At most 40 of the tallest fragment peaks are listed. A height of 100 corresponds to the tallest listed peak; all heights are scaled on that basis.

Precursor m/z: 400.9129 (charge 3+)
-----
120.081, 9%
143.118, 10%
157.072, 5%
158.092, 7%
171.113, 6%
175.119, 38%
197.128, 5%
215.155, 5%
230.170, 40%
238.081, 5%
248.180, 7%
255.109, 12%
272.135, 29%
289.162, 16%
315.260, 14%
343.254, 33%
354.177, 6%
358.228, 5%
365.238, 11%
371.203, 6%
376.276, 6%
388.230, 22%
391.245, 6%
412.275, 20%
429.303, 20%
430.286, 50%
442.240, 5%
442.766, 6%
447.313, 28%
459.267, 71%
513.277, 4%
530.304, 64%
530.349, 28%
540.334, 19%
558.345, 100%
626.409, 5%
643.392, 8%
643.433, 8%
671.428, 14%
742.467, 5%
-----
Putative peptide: [TMT6plex]-ISQLAAVNR
Posterior probability: 0.99
PTMs: a TMT 6/10/11-plex tag on the N-terminus; Theoretical neutral mass: 1199.7189 Da; Mass error: -1.7 ppm; Intensity explained: 82%; Backbone bonds with an ion: 8 of 8; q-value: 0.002; Stretches of unproven order: none
Explained peaks:
y1: 175.119
y2: 289.162
y3: 388.230
y4: 459.267
y5: 530.304
y6: 643.392
b1: 343.254
b2: 430.286
b3: 558.345
b4: 671.428
b5: 742.467
y1-17: 158.092
y2-17: 272.135
y3-17: 371.203
y4-17: 442.240
y5-17: 513.277
b2-18: 412.275
b3-18: 540.334
a1: 315.260
a3: 530.349
a4: 643.433
internal-AV-28: 143.118
internal-AV: 171.113
cleaved tag: 230.170

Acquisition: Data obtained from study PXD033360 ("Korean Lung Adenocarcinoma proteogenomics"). Sample origin: Homo sapiens. Recorded for this sample: material: lung tissue; clinical group: never-smoker lung adenocarcinoma without EGFR or ALK alteration; extract: tryptic peptides, high-pH reversed-phase fraction, global proteome; fraction: 12. The proteins had been digested by trypsin. Instrument used: Q Exactive. Fragmentation used: HCD.